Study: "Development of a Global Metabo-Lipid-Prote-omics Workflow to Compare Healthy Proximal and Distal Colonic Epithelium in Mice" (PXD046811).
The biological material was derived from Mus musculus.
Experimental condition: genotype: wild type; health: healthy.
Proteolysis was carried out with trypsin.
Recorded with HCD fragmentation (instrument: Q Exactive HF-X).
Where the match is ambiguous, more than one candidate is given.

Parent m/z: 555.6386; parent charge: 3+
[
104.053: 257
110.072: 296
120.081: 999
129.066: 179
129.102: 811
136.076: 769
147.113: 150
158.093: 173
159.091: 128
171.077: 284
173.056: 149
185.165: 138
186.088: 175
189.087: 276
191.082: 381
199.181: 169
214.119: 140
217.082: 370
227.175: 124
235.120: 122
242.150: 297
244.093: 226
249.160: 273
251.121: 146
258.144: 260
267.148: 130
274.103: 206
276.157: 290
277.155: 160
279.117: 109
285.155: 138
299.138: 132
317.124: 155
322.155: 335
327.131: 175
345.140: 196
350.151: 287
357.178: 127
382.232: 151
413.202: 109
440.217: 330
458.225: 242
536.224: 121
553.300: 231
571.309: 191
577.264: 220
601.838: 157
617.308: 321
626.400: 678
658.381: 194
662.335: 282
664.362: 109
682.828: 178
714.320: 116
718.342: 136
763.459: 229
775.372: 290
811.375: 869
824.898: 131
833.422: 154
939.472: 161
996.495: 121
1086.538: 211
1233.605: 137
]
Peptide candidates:
#1 YWLYYLHPILQR (0.90)
Error: +3.9 ppm | Bond coverage: 4 of 11 | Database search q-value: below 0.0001 | Protein match: Beta-1,4-galactosyltransferase 1 (B4galt1, P15535) | Position in protein: 194-205 | Species: Mus musculus | Order not shown by the fragments: Y1-W2, Y4-L6, P8-R12
Annotated peaks: 110.072 (imm H), 136.076 (imm Y), 158.093 (y1-NH3+), 159.091 (imm W), 322.155 (a2+), 350.151 (b2+), 382.232 (y6++), 440.217 (internal LYY), 553.300 (internal LYYL), 601.838 (y9++), 626.400 (y5+), 658.381 (y10++), 763.459 (y6+)
Further peaks fit a co-eluting peptide: TDGALLVNAMFFKPHWDEK, 4+, precursor 555.53. Ions: 147.113 (y1+), 217.082 (b2+), 274.103 (b3+), 276.157 (y2+), 345.140 (b4+), 458.225 (b5+), 571.309 (b6+), 577.264 (y4+), 714.320 (y5+), 811.375 (y6+), 939.472 (y7+), 1086.538 (y8+), 1233.605 (y9+)